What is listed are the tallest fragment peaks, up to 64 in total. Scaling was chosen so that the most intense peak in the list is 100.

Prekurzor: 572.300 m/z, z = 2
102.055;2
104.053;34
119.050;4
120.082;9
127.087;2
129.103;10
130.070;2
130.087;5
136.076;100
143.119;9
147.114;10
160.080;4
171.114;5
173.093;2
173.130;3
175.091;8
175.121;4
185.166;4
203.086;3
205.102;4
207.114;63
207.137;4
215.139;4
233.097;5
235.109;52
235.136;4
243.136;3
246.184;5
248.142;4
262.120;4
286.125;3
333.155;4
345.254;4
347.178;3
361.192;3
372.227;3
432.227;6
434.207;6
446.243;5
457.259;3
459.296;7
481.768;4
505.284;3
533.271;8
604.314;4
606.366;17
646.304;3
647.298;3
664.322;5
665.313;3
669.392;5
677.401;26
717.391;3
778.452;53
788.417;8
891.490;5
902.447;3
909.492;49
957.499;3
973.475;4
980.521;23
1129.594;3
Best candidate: YAMTAFNVVK
Estimated confidence: 99%
Formula: C53H82N12O14S; Monoisotopic mass: 1142.5794 Da; Backbone bonds with an ion: 9 of 9; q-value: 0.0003; Protein: Uncharacterized protein (C3Y92_16120, A0A4P6HN55); Residues: 74-83; Precursor neutral mass: 1142.585 Da
Fragment ions:
- M immonium, 104.05
- F immonium, 120.08
- y1-H2O, 129.10
- y1-NH3, 130.09
- Y immonium, 136.08
- y1, 147.11
- internal TA, 173.09
- internal AM-CO, 175.09
- internal AM, 203.09
- internal MT-CO, 205.10
- a2, 207.11
- internal MT, 233.10
- b2, 235.11
- y2, 246.18
- internal FN, 262.12
- y3, 345.25
- internal FNV, 361.19
- internal AFNV, 432.23
- internal TAFN, 434.21
- y8-H2O++, 446.24
- y4, 459.30
- y9-H2O++, 481.77
- y5, 606.37
- y6, 677.40
- y7, 778.45
- y8-H2O, 891.49
- y8, 909.49
- y9, 980.52

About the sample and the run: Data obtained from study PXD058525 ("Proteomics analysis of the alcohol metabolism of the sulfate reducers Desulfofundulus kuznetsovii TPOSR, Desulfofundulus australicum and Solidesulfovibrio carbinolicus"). Conditions of this sample: material: cells; genotype: wild type; treatment: electron donor: methanol; dose: 20 mM; medium: sulfate basal medium with cobalt and vitamin B12; time: mid-exponential phase. The protease here was trypsin. MS2 spectra: HCD, acquired on Orbitrap Exploris 480.